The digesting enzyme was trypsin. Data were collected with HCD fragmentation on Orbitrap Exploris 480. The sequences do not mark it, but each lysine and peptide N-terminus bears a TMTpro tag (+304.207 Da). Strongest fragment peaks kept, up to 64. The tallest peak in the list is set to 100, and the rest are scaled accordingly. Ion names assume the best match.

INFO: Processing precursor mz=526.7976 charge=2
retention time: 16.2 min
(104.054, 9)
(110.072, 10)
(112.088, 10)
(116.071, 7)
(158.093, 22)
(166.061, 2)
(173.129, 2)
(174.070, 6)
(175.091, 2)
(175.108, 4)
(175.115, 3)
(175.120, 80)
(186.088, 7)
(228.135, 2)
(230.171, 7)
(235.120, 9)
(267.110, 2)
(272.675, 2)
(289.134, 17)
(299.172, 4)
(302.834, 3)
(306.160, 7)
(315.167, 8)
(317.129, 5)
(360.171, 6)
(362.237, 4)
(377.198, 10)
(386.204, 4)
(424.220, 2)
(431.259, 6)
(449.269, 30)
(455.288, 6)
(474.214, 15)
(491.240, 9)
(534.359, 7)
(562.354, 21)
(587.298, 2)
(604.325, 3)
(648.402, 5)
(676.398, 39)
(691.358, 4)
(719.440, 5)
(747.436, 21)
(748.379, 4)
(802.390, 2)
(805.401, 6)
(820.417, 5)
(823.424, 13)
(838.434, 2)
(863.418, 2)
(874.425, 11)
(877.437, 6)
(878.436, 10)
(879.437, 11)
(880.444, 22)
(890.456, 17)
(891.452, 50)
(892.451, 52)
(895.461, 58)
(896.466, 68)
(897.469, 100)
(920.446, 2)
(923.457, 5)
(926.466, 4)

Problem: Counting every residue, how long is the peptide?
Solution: It has 7 residues.

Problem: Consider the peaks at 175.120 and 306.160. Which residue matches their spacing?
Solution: It works out to 131.040, which fits methionine (M) (residue mass 131.040).

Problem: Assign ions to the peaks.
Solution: {"y1 +R": 175.120, "y2 +M": 306.160, "y3 +A": 377.198, "y4 +N": 491.240, "y5 +I": 604.325, "y6 +S": 691.358, "b1 +G": 362.237, "b2 +S": 449.269, "b3 +I": 562.354, "b4 +N": 676.398, "b5 +A": 747.436, "y1-NH3": 158.093, "y2-NH3": 289.134, "y3-NH3": 360.171, "y4-NH3": 474.214, "y5-NH3": 587.298, "b2-H2O": 431.259, "a3": 534.359, "a4": 648.402, "a5": 719.440, "int. INA": 299.172, "int. SIN": 315.167, "int. NAM": 317.129, "int. SINA": 386.204, "immonium M": 104.054, "immonium R-NH3": 112.088}

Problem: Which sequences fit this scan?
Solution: GSINAMR
Estimated confidence: 0.99
Could also be: none close

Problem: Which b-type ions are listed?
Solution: b1, b2, b3, b4 and b5.